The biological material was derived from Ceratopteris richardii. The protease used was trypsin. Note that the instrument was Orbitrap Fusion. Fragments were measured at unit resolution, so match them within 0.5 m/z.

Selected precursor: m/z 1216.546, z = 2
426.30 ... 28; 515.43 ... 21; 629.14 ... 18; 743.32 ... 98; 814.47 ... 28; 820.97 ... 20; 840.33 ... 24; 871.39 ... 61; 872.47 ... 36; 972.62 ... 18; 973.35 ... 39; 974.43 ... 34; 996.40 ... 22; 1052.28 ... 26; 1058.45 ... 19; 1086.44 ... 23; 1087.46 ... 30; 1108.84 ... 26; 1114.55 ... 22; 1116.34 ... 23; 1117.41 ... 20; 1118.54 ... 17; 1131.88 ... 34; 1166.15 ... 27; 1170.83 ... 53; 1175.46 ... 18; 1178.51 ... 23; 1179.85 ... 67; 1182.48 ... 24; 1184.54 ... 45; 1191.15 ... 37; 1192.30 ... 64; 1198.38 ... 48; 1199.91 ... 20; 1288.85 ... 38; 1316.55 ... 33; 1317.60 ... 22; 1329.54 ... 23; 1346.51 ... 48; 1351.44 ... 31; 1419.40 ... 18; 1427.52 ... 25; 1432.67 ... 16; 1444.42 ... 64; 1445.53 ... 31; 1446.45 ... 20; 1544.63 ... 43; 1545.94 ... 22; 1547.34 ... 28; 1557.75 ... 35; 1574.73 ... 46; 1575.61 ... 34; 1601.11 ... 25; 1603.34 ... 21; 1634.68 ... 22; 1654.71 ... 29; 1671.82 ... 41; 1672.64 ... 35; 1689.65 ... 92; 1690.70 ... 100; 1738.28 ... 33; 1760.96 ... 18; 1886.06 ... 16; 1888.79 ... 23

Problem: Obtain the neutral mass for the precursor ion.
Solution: The m/z less the proton mass (1.00728), all multiplied by 2, is 2431.077 Da.

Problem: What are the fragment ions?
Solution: 743.32 [y6], 814.47 [y7 +A], 871.39 [y8 +G], 972.62 [y9 +T], 1086.44 [y10 +N], 1316.55 [y12 +TE], 1574.73 [y14 +EE], 1888.79 [y16 +QW], 1116.34 [b9], 1346.51 [b11 +TE], 1689.65 [b15], 1427.52 [y13-H2O], 840.33 [b7-H2O], 1329.54 [b11-NH3], 1544.63 [b13-NH3], 872.47 [y8 13C], 1117.41 [b9 13C], 1317.60 [y12 13C], 1575.61 [y14 13C], 1690.70 [b15 13C]

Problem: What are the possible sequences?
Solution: VESVEQWEETENTGAPVQEDR (near certain)